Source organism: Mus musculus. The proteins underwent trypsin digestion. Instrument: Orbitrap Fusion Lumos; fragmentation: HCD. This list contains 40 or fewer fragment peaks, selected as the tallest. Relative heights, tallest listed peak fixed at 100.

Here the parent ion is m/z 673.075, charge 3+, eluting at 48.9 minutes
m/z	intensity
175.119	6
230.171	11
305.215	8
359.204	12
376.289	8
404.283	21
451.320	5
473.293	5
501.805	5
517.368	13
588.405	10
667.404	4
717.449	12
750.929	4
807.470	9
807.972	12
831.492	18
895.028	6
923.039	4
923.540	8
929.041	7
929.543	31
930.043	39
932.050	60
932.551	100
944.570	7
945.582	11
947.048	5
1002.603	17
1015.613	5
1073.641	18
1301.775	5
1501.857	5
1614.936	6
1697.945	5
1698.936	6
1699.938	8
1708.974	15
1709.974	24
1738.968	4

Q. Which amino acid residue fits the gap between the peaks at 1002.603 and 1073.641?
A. Here the gap is 71.038, a match for alanine (A) with its residue mass of 71.037.

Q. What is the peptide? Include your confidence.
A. [+304.2071]-VLAENLAGPGK[+304.2071]PSR
ID confidence: 99%

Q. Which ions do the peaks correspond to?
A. b1 = 404.283, b5 = 831.492, y8 = 1073.641, y7 = 1002.603, b2 = 517.368, y13²⁺ M+1 = 807.972, b4 = 717.449, y3 = 359.204, y6 = 945.582, b3 = 588.405, y13²⁺ = 807.470, tag ion = 305.215, a1 = 376.289, b6 = 944.570, y1 = 175.119, y7²⁺ = 501.805, b7 = 1015.613, y6²⁺ = 473.293, prec-NH3³⁺ = 667.404, y12²⁺ = 750.929

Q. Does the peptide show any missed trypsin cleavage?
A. No.

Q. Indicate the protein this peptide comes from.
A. Titin (Ttn, A2ASS6), residues 15746 to 15759.

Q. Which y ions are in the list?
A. y1, y3, y6, y7, y8, y12 and y13.